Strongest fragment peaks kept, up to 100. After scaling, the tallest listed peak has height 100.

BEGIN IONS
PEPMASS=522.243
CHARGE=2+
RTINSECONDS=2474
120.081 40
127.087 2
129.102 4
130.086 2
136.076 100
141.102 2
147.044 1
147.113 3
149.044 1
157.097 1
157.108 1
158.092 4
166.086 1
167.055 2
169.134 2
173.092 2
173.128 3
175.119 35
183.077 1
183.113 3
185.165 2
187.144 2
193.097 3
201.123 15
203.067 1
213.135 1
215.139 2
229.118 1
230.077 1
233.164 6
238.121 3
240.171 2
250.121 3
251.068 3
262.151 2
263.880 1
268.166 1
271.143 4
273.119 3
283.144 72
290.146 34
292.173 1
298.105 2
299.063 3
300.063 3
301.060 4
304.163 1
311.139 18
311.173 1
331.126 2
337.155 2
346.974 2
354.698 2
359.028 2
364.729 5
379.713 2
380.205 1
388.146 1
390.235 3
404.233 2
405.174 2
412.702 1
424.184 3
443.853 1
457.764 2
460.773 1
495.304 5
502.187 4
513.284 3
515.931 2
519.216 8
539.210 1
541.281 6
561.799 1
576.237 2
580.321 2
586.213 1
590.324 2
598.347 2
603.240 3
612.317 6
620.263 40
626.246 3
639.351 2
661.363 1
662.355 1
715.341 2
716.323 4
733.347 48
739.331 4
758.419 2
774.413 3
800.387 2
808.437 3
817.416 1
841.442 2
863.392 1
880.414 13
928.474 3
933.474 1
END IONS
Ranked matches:
1. YFITNDDR	99%
Mods: none
Protein: Glutamate synthase [NADPH] large chain (GCM10007049_12520, A0A918PU68)
Location: 373-380
Species: Echinicola pacifica
Precursor neutral mass: 1042.471 Da
Order not fixed by the main ion series: none
Fragment ions: 120.08 Imm-F | 136.08 Imm-Y | 157.11 y1-H2O | 158.09 y1-NH3 | 175.12 y1 | 187.14 internal IT-CO | 215.14 internal IT | 230.08 internal ND | 273.12 y2-NH3 | 283.14 a2 | 290.15 y2 | 311.14 b2 | 331.13 internal TND | 388.15 y3-NH3 | 405.17 y3 | 502.19 y4-NH3 | 519.22 y4 | 603.24 y5-NH3 | 620.26 y5 | 715.34 y6-H2O | 716.32 y6-NH3 | 733.35 y6 | 863.39 y7-NH3 | 880.41 y7

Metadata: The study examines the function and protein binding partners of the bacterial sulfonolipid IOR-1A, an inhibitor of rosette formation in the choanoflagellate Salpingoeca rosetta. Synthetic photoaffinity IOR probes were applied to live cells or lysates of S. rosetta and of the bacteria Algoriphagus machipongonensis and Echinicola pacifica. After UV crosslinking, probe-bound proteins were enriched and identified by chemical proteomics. enzyme=trypsin.